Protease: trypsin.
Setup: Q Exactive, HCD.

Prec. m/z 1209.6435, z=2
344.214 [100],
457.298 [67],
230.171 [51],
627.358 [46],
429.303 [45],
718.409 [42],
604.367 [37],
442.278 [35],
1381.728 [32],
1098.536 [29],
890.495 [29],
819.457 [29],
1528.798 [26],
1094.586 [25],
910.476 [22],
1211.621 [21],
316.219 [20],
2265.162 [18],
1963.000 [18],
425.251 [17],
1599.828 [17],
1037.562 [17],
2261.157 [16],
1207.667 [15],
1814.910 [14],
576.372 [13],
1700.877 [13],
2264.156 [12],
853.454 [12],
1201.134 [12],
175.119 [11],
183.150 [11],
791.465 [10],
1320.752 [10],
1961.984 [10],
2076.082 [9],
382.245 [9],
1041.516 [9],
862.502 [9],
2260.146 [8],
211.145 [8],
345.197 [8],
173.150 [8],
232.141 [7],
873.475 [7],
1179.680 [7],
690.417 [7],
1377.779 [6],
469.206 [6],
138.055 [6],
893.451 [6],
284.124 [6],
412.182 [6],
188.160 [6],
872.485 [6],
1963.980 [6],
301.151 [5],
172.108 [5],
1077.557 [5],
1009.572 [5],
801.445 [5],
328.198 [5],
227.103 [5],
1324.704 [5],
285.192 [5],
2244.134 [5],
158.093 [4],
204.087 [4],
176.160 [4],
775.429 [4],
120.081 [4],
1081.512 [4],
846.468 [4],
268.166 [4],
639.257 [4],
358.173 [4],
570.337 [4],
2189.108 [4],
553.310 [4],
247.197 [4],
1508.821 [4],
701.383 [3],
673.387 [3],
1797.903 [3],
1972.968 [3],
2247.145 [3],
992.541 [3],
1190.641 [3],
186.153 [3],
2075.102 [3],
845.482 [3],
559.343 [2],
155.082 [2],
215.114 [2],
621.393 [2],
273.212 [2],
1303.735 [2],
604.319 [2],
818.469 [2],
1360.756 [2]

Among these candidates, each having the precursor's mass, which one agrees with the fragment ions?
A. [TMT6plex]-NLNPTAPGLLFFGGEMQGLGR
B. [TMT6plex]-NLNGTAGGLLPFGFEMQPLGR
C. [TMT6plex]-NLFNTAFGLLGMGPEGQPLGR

C
Matched b and y ion counts: 7 for A, 10 for B and 29 for C.

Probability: 99%
Peaks accounted for: 120.081 is imm. F; 155.082 is int. GP; 158.093 is y1-NH3; 175.119 is y1; 183.150 is int. PL-CO; 211.145 is int. PL; 215.114 is y2-NH3; 227.103 is int. PE; 230.171 is cleaved tag; 232.141 is y2; 268.166 is int. PLG; 284.124 is int. GPE; 316.219 is a1; 328.198 is y3-NH3; 344.214 is b1; 412.182 is int. PEGQ; 425.251 is y4-NH3; 429.303 is a2; 442.278 is y4; 457.298 is b2; 553.310 is y5-NH3; 570.337 is y5; 576.372 is a3; 604.367 is b3; 627.358 is y6; 690.417 is a4; 701.383 is b4-NH3; 718.409 is b4; 791.465 is a5; 801.445 is b5-H2O; 819.457 is b5; 853.454 is y8; 862.502 is a6; 872.485 is b6-H2O; 873.475 is b6-NH3; 890.495 is b6; 893.451 is y9-NH3; 910.476 is y9; 1009.572 is a7; 1037.562 is b7; 1041.516 is y10; 1077.557 is b8-NH3; 1081.512 is y11-NH3; 1094.586 is b8; 1098.536 is y11; 1179.680 is a9; 1190.641 is b9-NH3; 1201.134 is precursor-NH3^2; 1207.667 is b9; 1211.621 is y12; 1303.735 is b10-NH3; 1320.752 is b10; 1324.704 is y13; 1360.756 is b11-NH3; 1377.779 is b11; 1381.728 is y14; 1508.821 is b12; 1528.798 is y15; 1599.828 is y16; 1700.877 is y17; 1797.903 is y18-NH3; 1814.910 is y18; 1961.984 is y19; 1963.000 is y19 isotope